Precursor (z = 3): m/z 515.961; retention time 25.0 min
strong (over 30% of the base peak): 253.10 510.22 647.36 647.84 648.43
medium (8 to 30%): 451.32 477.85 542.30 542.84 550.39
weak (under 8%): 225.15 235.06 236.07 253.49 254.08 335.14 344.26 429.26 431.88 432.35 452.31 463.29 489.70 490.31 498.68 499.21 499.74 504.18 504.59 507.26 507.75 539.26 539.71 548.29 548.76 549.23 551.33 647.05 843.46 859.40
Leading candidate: DHPLPEVAHVK[TMTpro] - near certain, 99%
Modifications: a TMTpro tag on K11
Monoisotopic mass: 1544.8636 Da
Explained intensity: 62%
Bonds covered: 7 of 10
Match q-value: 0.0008
From protein: Cytochrome c oxidase subunit 4 isoform 1, mitochondrial (COX4I1, P13073)
Position in protein: 43-53
Protein's organism: Homo sapiens
Peak labels:
225.15	a2
235.06	b2-H2O
253.10	b2
429.26	y5++
451.32	y1
452.31	y1 M+1
463.29	b4
477.85	y10+++
510.22	precursor-H2O+++
542.30	y7++ or b5-H2O
548.29	b10++
550.39	y2
551.33	y2 M+1
647.84	y9++
859.40	b8

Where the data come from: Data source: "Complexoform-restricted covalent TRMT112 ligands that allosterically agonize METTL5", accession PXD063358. The sample originates from Homo sapiens. The sample: strain: Ramos; material: cells; extract: streptavidin enrichment of probe-labelled proteins (protein-directed ABPP); method: TMT multiplex, MS3, Orbitrap; multiplexed conditions: DMSO or competitors FWG-1A, FWG-1B, FWG-2A, FWG-2B (50 µM, 3 h) followed by alkyne probes FWG-3A, FWG-3B, FWG-4A, FWG-4B (10 µM, 1 h); fraction: 05. Proteins were proteolysed with trypsin. Note that fragmentation was by CID. Low-resolution MS/MS; allow 0.5 m/z on fragment masses.